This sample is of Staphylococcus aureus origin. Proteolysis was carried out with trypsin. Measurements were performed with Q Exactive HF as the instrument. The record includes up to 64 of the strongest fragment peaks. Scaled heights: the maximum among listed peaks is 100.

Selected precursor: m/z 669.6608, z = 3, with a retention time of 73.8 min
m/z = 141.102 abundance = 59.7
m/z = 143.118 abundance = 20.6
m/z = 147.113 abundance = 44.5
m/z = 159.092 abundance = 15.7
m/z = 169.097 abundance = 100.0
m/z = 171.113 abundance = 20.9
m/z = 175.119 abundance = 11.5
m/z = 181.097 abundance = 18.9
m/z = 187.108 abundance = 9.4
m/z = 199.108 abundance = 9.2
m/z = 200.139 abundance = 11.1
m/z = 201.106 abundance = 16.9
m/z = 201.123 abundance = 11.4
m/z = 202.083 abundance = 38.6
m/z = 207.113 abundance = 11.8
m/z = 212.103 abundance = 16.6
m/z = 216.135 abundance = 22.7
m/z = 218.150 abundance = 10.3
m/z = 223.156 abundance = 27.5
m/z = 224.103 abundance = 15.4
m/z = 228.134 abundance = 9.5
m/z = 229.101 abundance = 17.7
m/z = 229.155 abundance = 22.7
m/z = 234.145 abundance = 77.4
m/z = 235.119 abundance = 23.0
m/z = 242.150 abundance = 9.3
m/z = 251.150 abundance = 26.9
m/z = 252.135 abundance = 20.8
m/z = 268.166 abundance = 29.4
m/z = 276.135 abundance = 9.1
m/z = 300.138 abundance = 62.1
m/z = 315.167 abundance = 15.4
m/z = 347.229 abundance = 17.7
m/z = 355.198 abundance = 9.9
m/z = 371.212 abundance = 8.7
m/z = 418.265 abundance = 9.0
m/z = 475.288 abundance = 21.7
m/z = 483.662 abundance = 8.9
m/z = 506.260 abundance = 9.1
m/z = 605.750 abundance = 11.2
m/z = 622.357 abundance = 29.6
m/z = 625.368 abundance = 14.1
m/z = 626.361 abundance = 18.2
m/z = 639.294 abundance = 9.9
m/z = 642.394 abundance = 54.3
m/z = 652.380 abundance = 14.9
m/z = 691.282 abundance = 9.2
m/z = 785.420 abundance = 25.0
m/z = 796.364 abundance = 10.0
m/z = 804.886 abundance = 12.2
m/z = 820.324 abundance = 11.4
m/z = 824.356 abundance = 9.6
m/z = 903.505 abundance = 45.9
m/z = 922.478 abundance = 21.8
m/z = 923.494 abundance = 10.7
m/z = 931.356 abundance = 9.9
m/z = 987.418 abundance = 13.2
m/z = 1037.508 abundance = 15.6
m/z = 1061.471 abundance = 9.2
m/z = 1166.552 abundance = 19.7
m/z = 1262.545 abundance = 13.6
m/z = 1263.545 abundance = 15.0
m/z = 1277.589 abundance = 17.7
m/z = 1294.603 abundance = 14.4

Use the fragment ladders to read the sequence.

Taking the precursor at m/z 669.6608 with its charge of 3+, we get a neutral mass of 2005.961 Da.

The y series is read from the C-terminus and starts from water plus a proton (19.018):
y1 147.113: +128.095 = K
y2 234.145: +87.032 = S
y3 347.229: +113.084 = L/I
y4 418.265: +71.036 = A
y5 475.288: +57.023 = G
y6 622.357: +147.069 = F
y7 785.420: +163.063 = Y
y8 922.478: +137.058 = H
y9 1037.508: +115.030 = D
y10 1166.552: +129.044 = E
y11 1294.603: +128.051 = Q
Intact peptide (MH+) less the final y ion: 712.36 = unidentified residues

Beginning at a proton (1.007), read the b ions from the N-terminus:
b2 229.101: +228.094 = a gap that fits D + L/I, or E + V, or M + P, or N + N (order open)
b3 300.138: +71.037 = A

Across the two ladders, b 300.138 to the complement of y 1294.603: 413.23 = unidentified residues

Together the steps give (228.094 Da)A(413.23 Da)QEDHYFGALSK, with each open stretch written as its mass. Mass does not tell L from I, so L stands for either.

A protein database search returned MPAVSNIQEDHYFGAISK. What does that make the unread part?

228.094 = MP (calculated 228.093)
413.23 = VSNI (calculated 413.227)
Total: 2005.957 Da calculated, 2005.961 Da from the precursor.

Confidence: 0.99
Annotation:
- 147.113: y1
- 234.145: y2
- 347.229: y3
- 418.265: y4
- 475.288: y5
- 622.357: y6
- 785.420: y7
- 922.478: y8
- 1037.508: y9
- 1166.552: y10
- 1294.603: y11
- 804.886: y14(2+)
- 229.101: b2
- 300.138: b3
- 216.135: y2-H2O
- 201.123: y4-NH3(2+)
- 1277.589: y11-NH3
- 639.294: y11-NH3(2+)
- 201.106: a2
- 242.150: int GAI
- 268.166: int PAV
- 276.135: int FGA
- 315.167: int SNI
- 355.198: int PAVS